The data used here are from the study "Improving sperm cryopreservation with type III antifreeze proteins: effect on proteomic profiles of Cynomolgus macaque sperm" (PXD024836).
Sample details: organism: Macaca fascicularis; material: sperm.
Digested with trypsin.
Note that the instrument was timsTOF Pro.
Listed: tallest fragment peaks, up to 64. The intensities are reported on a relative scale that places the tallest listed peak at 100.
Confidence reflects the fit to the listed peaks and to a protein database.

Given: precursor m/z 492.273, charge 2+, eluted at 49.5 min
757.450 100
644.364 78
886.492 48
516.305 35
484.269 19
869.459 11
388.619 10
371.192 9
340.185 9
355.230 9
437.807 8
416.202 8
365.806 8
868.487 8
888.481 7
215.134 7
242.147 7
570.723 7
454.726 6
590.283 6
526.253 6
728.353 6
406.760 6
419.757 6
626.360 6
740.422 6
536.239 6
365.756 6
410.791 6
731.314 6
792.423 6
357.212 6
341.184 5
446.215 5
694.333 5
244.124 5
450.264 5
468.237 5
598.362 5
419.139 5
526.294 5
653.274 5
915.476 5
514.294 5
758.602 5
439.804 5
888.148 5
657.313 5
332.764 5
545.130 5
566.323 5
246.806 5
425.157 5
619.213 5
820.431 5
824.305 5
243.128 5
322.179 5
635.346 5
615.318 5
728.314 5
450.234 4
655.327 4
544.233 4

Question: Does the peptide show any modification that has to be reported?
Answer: No modification to report.

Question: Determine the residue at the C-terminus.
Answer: The residue is arginine (R).

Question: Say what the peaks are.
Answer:
516.305 y4
644.364 y5
757.450 y6
886.492 y7
340.185 b3
468.237 b4
626.360 y5-H2O
740.422 y6-NH3
868.487 y7-H2O
869.459 y7-NH3
322.179 b3-H2O
450.234 b4-H2O
792.423 b7-NH3
242.147 internal LQ
355.230 internal LQL
484.269 internal ELQL

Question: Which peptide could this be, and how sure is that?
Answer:
1. PELQLVER (95%)

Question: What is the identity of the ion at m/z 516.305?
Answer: The peak at m/z 516.305 belongs to y4, i.e. the last 4 residues (LVER), charge 1+.

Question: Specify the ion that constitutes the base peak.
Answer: m/z 757.450 represents y6, namely the last 6 residues (LQLVER), charge 1+.